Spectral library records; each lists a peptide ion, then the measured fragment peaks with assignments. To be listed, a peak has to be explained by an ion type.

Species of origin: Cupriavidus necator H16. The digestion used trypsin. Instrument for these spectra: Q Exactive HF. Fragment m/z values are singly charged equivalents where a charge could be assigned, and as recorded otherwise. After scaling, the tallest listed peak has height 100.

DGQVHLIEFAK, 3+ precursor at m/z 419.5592
1) 101.071=17 [Imm-Q]
2) 102.055=18 [Imm-E]
3) 110.072=100 [Imm-H]
4) 120.081=66 [Imm-F]
5) 129.102=69 [y1-H2O]
6) 130.086=51 [y1-NH3]
7) 145.061=25 [a2]
8) 147.113=67 [y1]
9) 155.045=12 [b2-H2O]
10) 173.056=18 [b2]
11) 183.114=10 [y3 2+]
12) 186.088=20 [internal-GQ]
13) 200.140=11 [y2-H2O]
14) 218.150=40 [y2]
15) 237.135=24 [internal-VH]
16) 251.149=16 [internal-HL]
17) 356.219=7 [internal-LIE]
18) 365.220=23 [y3]
19) 476.248=11 [y4-H2O]
20) 493.280=11 [internal-HLIE]
21) 494.260=18 [y4]
22) 607.343=10 [y5]
23) 720.425=22 [y6]
How sure: 0.99

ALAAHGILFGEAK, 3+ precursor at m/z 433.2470
1) 102.055=8 [Imm-E]
2) 110.072=96 [Imm-H]
3) 120.081=35 [Imm-F]
4) 129.102=42 [y1-H2O]
5) 130.086=25 [y1-NH3]
6) 147.113=32 [y1]
7) 157.134=100 [a2]
8) 181.109=3 [internal-AH-CO]
9) 185.129=20 [b2]
10) 187.071=6 [internal-GE]
11) 195.088=11 [internal-HG]
12) 200.139=7 [y2-H2O]
13) 201.124=4 [y2-NH3]
14) 205.097=5 [internal-FG]
15) 209.104=12 [internal-AH]
16) 218.151=36 [y2]
17) 258.107=3 [internal-GEA]
18) 266.126=4 [internal-AHG]
19) 280.140=10 [internal-AAH]
20) 308.172=6 [internal-HGI]
21) 329.181=5 [y3-H2O]
22) 334.140=6 [internal-FGE]
23) 337.160=9 [internal-AAHG]
24) 379.211=3 [internal-AHGI]
25) 404.214=12 [y4]
26) 486.272=5 [y9 2+]
27) 551.282=9 [y5]
28) 634.357=3 [b7]
29) 664.364=8 [y6]
30) 777.442=3 [y7]
31) 834.475=14 [y8]
How sure: 0.99

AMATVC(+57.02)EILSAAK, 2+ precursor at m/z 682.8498
1) 104.053=9 [Imm-M]
2) 129.102=19 [y1-H2O]
3) 130.086=7 [y1-NH3]
4) 133.043=9 [Imm-C(cam)]
5) 145.097=8 [internal-AT-CO]
6) 147.112=15 [y1]
7) 155.081=7 [internal-AT-H2O]
8) 173.092=12 [internal-AT]
9) 175.090=100 [a2]
10) 201.123=8 [y2-NH3]
11) 203.085=75 [b2]
12) 218.150=13 [y2]
13) 260.107=4 [internal-VC(+57.02)]
14) 274.122=11 [b3]
15) 286.122=8 [internal-MAT-H2O]
16) 289.188=9 [y3]
17) 290.081=14 [internal-C(+57.02)E]
18) 304.132=6 [internal-MAT]
19) 357.159=16 [b4-H2O]
20) 375.169=8 [b4]
21) 376.220=22 [y4]
22) 389.149=4 [internal-VC(+57.02)E]
23) 403.165=16 [internal-C(+57.02)EI]
24) 489.306=15 [y5]
25) 490.198=4 [internal-TVC(+57.02)E]
26) 602.388=7 [y6]
27) 731.433=7 [y7]
28) 891.461=35 [y8]
29) 990.521=13 [y9]
30) 1091.578=8 [y10]
31) 1162.609=10 [y11]
How sure: 0.99

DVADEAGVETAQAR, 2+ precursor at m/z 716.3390
1) 102.055=6 [Imm-E]
2) 159.077=9 [internal-AD-CO]
3) 175.120=23 [y1]
4) 187.071=18 [internal-AD]
5) 187.108=100 [a2]
6) 201.088=7 [internal-EA]
7) 215.103=62 [b2]
8) 245.078=14 [internal-DE]
9) 246.157=9 [y2]
10) 286.139=14 [b3]
11) 316.115=21 [internal-ADE]
12) 374.214=6 [y3]
13) 401.169=8 [b4]
14) 546.298=11 [y5]
15) 675.342=27 [y6]
16) 774.409=13 [y7]
17) 831.431=64 [y8]
18) 902.468=34 [y9]
19) 1031.502=11 [y10]
20) 1146.535=12 [y11]
21) 1217.568=7 [y12]
How sure: 0.99

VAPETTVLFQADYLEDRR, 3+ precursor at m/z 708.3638
1) 101.072=25 [Imm-Q]
2) 102.055=10 [Imm-E]
3) 112.087=10 [Imm-R-NH3]
4) 120.081=41 [Imm-F]
5) 136.076=14 [Imm-Y]
6) 143.118=100 [a2]
7) 166.114=10 [y2 2+]
8) 171.113=45 [b2]
9) 175.119=68 [y1]
10) 284.160=17 [internal-TTV-H2O]
11) 302.172=7 [internal-TTV]
12) 310.140=17 [internal-PET-H2O]
13) 313.210=13 [y2-H2O]
14) 328.151=40 [internal-PET]
15) 331.220=85 [y2]
16) 426.221=7 [y6 2+]
17) 429.201=15 [internal-PETT]
18) 446.247=14 [y3]
19) 558.269=6 [y4-NH3]
20) 641.349=7 [internal-PETTVL]
21) 833.429=9 [y6-H2O]
22) 851.440=40 [y6]
23) 863.941=25 [y14 2+]
24) 928.453=12 [y15 2+]
25) 1295.592=7 [y10-NH3]
26) 1425.716=17 [y11]
27) 1625.828=20 [y13]
How sure: 0.99